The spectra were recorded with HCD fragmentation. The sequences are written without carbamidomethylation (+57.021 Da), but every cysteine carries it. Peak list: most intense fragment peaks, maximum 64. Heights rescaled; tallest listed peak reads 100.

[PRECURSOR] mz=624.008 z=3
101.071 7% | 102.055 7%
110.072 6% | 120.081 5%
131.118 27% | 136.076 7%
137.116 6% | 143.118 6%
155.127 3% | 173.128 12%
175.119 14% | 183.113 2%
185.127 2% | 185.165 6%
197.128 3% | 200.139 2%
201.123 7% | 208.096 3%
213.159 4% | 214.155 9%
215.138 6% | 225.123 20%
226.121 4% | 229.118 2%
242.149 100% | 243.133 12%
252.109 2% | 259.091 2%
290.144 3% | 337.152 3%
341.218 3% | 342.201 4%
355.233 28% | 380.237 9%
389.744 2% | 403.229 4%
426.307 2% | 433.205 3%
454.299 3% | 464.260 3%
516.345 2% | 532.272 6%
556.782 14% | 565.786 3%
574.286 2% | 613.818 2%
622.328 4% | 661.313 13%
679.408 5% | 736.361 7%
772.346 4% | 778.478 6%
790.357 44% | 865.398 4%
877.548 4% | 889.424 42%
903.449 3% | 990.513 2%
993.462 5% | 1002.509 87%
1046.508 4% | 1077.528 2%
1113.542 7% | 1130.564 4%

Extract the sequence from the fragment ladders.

Since the precursor at m/z 624.008 has charge 3+, its neutral mass is 1869.002 Da.

From the C-terminus, the y series, with water plus one proton (19.018) as its origin:
y1 175.119: +156.101 = R
y2 290.144: +115.025 = D
y3 403.229: +113.085 = L/I
y4 532.272: +129.043 = E
y5 661.313: +129.041 = E
y6 790.357: +129.044 = E
y7 889.424: +99.067 = V
y8 1002.509: +113.085 = L/I
y9 1130.564: +128.055 = Q
Step from the last y ion to MH+: 739.45 = unidentified residues

Together the steps give (739.45 Da)QLVEEELDR, with each open stretch written as its mass. L stands for leucine or isoleucine, which have the same mass.

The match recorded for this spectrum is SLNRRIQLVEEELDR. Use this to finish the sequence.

Gap 739.45 -> SLNRRI (739.445)
Peptide mass: 1869.007 Da (calculated).

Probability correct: 0.99
Annotated peaks: y1 (175.119) | y2 (290.144) | y3 (403.229) | y4 (532.272) | y5 (661.313) | y6 (790.357) | y7 (889.424) | y8 (1002.509) | y9 (1130.564) | y9++ (565.786) | y10++ (622.328) | b2 (201.123) | y6-H2O (772.346) | y9-NH3 (1113.542) | y9-H2O++ (556.782) | y10-NH3++ (613.818) | b2-H2O (183.113) | a2 (173.128) | LV-CO internal (185.165) | LV internal (213.159) | IQ-CO internal (214.155) | EL-CO internal (215.138) | EL-H2O internal (225.123) | VE internal (229.118) | IQ internal (242.149) | EL internal (243.133) | EE internal (259.091) | QLV internal (341.218) | LVE internal (342.201) | IQL internal (355.233) | IQLV internal (454.299) | Q immonium (101.071) | E immonium (102.055)